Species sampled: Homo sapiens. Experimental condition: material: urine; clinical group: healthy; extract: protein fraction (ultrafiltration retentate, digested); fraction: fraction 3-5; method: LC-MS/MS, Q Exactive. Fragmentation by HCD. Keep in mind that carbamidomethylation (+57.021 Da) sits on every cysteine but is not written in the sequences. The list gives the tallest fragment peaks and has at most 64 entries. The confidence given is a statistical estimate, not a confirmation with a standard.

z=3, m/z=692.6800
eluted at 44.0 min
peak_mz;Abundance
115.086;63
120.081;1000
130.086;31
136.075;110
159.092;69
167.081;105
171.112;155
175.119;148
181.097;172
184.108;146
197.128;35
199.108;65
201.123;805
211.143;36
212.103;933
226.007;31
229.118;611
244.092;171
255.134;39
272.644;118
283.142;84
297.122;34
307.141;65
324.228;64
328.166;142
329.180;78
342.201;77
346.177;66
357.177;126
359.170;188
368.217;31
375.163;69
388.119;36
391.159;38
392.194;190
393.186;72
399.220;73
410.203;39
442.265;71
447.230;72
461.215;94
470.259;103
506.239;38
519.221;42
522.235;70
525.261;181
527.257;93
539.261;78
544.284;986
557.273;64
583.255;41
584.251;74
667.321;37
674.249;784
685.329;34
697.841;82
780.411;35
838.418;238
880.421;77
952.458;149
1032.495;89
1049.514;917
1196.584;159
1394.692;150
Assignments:
y1+ +R 175.119
y4+ +NSA 447.230
y5+ +P 544.284
y5++ 272.644
y6++ +F 346.177
y7+ +F 838.418
y8+ +N 952.458
y9+ +P 1049.514
y9++ 525.261
y10+ +F 1196.584
y12+ +PT 1394.692
y12++ 697.841
b2+ +DL 229.118
b3+ +I 342.201
b4+ +G 399.220
b5+ +A 470.259
y5-NH3+ 527.257
y9-NH3+ 1032.495
a2+ 201.123
a5+ 442.265
internal IG 171.112
internal PT-H2O 181.097
internal PN-CO 184.108
internal PT 199.108
internal PN 212.103
internal FPN 359.170
internal FFP 392.194
internal FPNF 506.239
internal PTFPN 557.273
Imm-F 120.081
Peptide candidates:
- DLIGAPN[Deamidated]PTFPNFFPNSAR (probable)
- DLIGAPNPTFPNFFPNSAR via the M+1 peak (unlikely)
A deamidated peptide is hard to tell from a heavier isotope of the unmodified one.
Monoisotopic mass: 2075.0112 Da
Error: +3.3 ppm
Matched intensity: 74%
Bond coverage: 13 of 18
Protein: Glutaminyl-peptide cyclotransferase (QPCT, Q16769)
Position in protein: 248-266